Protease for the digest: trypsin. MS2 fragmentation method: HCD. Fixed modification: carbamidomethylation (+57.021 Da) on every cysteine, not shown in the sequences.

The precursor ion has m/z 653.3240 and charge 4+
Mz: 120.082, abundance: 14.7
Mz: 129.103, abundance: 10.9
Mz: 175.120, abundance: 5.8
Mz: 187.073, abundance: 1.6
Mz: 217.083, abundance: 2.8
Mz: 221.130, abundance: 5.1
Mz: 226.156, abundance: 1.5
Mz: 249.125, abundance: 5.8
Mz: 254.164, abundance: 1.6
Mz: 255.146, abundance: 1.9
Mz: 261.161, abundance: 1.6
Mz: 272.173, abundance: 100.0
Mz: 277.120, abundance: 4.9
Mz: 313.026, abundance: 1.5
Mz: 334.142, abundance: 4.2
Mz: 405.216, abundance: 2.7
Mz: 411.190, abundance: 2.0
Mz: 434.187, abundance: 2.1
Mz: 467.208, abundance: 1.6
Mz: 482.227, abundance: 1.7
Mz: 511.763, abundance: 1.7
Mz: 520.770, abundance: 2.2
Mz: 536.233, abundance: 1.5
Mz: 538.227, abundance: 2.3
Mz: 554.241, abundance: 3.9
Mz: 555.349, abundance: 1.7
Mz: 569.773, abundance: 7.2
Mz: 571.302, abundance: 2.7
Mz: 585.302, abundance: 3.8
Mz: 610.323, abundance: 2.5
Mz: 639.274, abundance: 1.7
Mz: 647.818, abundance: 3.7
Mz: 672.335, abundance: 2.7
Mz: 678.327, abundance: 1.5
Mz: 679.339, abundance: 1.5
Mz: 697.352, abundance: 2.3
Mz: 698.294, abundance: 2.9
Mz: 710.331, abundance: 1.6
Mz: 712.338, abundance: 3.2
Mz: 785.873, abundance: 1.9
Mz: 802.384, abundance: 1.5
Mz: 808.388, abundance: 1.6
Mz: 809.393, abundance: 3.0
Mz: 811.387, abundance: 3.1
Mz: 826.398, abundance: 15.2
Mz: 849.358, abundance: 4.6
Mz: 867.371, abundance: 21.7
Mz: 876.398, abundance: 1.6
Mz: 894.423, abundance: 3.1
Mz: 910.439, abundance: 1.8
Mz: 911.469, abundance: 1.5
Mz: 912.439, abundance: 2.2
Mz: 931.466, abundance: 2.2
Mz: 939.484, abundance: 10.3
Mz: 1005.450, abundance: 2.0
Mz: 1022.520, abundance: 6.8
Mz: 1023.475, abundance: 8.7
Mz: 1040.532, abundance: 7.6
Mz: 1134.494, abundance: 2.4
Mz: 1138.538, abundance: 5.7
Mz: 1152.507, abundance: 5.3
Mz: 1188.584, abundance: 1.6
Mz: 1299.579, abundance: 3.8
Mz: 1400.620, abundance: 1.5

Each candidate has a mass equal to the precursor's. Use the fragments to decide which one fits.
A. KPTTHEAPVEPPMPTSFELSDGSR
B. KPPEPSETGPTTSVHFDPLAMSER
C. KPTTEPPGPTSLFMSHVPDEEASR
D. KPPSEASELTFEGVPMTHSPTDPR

Choice D, KPPSEASELTFEGVPMTHSPTDPR.

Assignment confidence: high
Peaks accounted for: 272.173 is y2, 826.398 is b8, 120.082 is imm(F), 939.484 is b9, 1023.475 is y9-18, 1040.532 is b10, 569.773 is y10^2+, 1022.520 is b10-18, 175.120 is y1, 249.125 is int. TF, 1138.538 is y10, 221.130 is int. TF-28, 277.120 is int. FE, 334.142 is int. FEG, 554.241 is int. PMTHS, 585.302 is y5, 647.818 is y12^2+, 712.338 is y13^2+, 809.393 is y7, 217.083 is int. SE, 672.335 is y6, 610.323 is b6, 697.352 is b7, 520.770 is b10^2+, 411.190 is int. PPSE, 255.146 is y2-17, 785.873 is y14^2+, 910.439 is y8, 482.227 is int. PPSEA, 511.763 is b10-18^2+, 187.073 is int. EG, 808.388 is b8-18, 254.164 is y2-18, 467.208 is int. PMTH, 678.327 is b13-18^2+, 226.156 is b2, 679.339 is b7-18